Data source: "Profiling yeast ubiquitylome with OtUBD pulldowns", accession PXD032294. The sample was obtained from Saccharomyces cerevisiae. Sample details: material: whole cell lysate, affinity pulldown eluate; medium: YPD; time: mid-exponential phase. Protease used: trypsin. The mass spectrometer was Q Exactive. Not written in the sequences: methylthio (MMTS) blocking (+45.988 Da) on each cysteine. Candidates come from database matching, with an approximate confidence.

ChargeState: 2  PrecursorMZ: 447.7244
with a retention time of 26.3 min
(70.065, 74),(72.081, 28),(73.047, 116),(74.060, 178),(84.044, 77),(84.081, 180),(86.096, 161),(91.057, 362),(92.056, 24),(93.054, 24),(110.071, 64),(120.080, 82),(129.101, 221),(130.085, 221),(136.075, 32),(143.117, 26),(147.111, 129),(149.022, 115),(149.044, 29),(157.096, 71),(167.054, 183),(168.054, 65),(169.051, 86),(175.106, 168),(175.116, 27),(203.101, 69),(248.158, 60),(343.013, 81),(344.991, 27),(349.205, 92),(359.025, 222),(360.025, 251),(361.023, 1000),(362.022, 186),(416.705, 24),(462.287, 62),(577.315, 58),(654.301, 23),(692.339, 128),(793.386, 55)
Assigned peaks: 129.101 y1-H2O, 130.085 y1-NH3, 84.081 K-NH3 immonium, 74.060 a1, 175.106 a2, 86.096 L/I immonium, 147.111 y1, 692.339 y6, 349.205 y3, 203.101 b2, 462.287 y4, 248.158 y2, 577.315 y5, 793.386 y7
Proposed peptide: TTDDITTK
Posterior probability: 99%
Mods: none
Calculated monoisotopic mass: 893.4342 Da
Precursor error: +0.1 ppm
Matched intensity: 35%
Cleavages seen: 7 of 7
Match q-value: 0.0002
Protein: ER membrane protein complex subunit 1 (EMC1, P25574)
Precursor neutral mass: 893.434 Da